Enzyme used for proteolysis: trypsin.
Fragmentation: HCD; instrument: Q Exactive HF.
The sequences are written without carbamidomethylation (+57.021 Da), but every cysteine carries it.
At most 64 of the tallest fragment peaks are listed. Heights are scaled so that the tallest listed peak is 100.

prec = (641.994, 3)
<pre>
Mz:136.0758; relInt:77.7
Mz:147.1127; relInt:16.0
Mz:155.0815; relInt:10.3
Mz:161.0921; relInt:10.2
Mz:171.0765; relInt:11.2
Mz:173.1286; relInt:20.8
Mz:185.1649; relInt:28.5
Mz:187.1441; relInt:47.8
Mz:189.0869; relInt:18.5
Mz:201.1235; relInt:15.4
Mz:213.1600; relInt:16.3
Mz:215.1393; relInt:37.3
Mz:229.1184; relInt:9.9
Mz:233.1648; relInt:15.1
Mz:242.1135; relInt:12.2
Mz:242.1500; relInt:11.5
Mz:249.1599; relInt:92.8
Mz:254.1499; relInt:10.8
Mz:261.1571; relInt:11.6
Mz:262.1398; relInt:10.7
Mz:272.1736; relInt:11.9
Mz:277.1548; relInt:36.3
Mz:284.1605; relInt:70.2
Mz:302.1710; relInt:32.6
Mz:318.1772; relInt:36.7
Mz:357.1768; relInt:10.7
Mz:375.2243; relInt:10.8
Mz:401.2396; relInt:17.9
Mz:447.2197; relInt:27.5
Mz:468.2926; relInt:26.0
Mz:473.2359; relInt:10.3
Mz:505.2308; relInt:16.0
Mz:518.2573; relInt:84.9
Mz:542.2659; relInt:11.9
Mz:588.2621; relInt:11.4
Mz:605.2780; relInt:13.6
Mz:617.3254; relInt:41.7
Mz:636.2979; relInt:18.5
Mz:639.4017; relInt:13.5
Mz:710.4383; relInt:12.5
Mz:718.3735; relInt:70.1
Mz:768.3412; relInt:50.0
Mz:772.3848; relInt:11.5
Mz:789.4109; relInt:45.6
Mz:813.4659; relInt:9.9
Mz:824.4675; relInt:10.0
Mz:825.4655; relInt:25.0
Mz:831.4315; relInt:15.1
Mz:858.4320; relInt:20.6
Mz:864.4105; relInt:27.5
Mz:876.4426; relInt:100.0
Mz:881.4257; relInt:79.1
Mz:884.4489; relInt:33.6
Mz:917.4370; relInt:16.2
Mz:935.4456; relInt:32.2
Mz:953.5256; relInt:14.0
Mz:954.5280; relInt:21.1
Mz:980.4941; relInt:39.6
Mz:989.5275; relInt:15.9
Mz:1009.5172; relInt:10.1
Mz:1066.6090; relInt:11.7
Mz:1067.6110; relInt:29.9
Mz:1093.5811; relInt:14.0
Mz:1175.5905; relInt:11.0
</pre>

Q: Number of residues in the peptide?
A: Residues: 19.

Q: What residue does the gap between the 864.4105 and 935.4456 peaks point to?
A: Gap: 71.0351 | Match: alanine (A) | Residue mass: 71.0371

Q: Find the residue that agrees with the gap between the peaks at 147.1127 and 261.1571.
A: That is a gap of 114.0444, so it matches asparagine (N) (residue mass 114.0429).

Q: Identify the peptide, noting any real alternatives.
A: YLSGSQLDALSATVAEGNK, 0.99

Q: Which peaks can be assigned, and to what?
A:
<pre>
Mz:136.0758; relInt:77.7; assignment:immonium Y
Mz:147.1127; relInt:16.0; assignment:y1
Mz:155.0815; relInt:10.3; assignment:?
Mz:161.0921; relInt:10.2; assignment:?
Mz:171.0765; relInt:11.2; assignment:?
Mz:173.1286; relInt:20.8; assignment:int LS-CO
Mz:185.1649; relInt:28.5; assignment:?
Mz:187.1441; relInt:47.8; assignment:?
Mz:189.0869; relInt:18.5; assignment:?
Mz:201.1235; relInt:15.4; assignment:int LS
Mz:213.1600; relInt:16.3; assignment:?
Mz:215.1393; relInt:37.3; assignment:?
Mz:229.1184; relInt:9.9; assignment:int LD
Mz:233.1648; relInt:15.1; assignment:?
Mz:242.1135; relInt:12.2; assignment:?
Mz:242.1500; relInt:11.5; assignment:int QL
Mz:249.1599; relInt:92.8; assignment:a2
Mz:254.1499; relInt:10.8; assignment:?
Mz:261.1571; relInt:11.6; assignment:y2
Mz:262.1398; relInt:10.7; assignment:?
Mz:272.1736; relInt:11.9; assignment:?
Mz:277.1548; relInt:36.3; assignment:b2
Mz:284.1605; relInt:70.2; assignment:?
Mz:302.1710; relInt:32.6; assignment:?
Mz:318.1772; relInt:36.7; assignment:y3
Mz:357.1768; relInt:10.7; assignment:int QLD
Mz:375.2243; relInt:10.8; assignment:?
Mz:401.2396; relInt:17.9; assignment:?
Mz:447.2197; relInt:27.5; assignment:y4
Mz:468.2926; relInt:26.0; assignment:?
Mz:473.2359; relInt:10.3; assignment:?
Mz:505.2308; relInt:16.0; assignment:?
Mz:518.2573; relInt:84.9; assignment:y5
Mz:542.2659; relInt:11.9; assignment:?
Mz:588.2621; relInt:11.4; assignment:?
Mz:605.2780; relInt:13.6; assignment:?
Mz:617.3254; relInt:41.7; assignment:y6
Mz:636.2979; relInt:18.5; assignment:b6
Mz:639.4017; relInt:13.5; assignment:?
Mz:710.4383; relInt:12.5; assignment:?
Mz:718.3735; relInt:70.1; assignment:y7
Mz:768.3412; relInt:50.0; assignment:?
Mz:772.3848; relInt:11.5; assignment:y8-NH3
Mz:789.4109; relInt:45.6; assignment:y8
Mz:813.4659; relInt:9.9; assignment:?
Mz:824.4675; relInt:10.0; assignment:?
Mz:825.4655; relInt:25.0; assignment:?
Mz:831.4315; relInt:15.1; assignment:?
Mz:858.4320; relInt:20.6; assignment:y9-H2O
Mz:864.4105; relInt:27.5; assignment:b8
Mz:876.4426; relInt:100.0; assignment:y9
Mz:881.4257; relInt:79.1; assignment:?
Mz:884.4489; relInt:33.6; assignment:?
Mz:917.4370; relInt:16.2; assignment:b9-H2O
Mz:935.4456; relInt:32.2; assignment:b9
Mz:953.5256; relInt:14.0; assignment:?
Mz:954.5280; relInt:21.1; assignment:?
Mz:980.4941; relInt:39.6; assignment:?
Mz:989.5275; relInt:15.9; assignment:y10
Mz:1009.5172; relInt:10.1; assignment:?
Mz:1066.6090; relInt:11.7; assignment:?
Mz:1067.6110; relInt:29.9; assignment:?
Mz:1093.5811; relInt:14.0; assignment:?
Mz:1175.5905; relInt:11.0; assignment:y12
</pre>

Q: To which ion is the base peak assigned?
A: The ion y9 accounts for m/z 876.4426: the last 9 residues (SATVAEGNK), charge 1+.

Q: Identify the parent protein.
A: C-phycocyanin beta subunit (cpcB, Q54714), residues 18 to 36.

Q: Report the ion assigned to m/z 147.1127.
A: The peak at m/z 147.1127 belongs to y1, i.e. the last residue (K), charge 1+.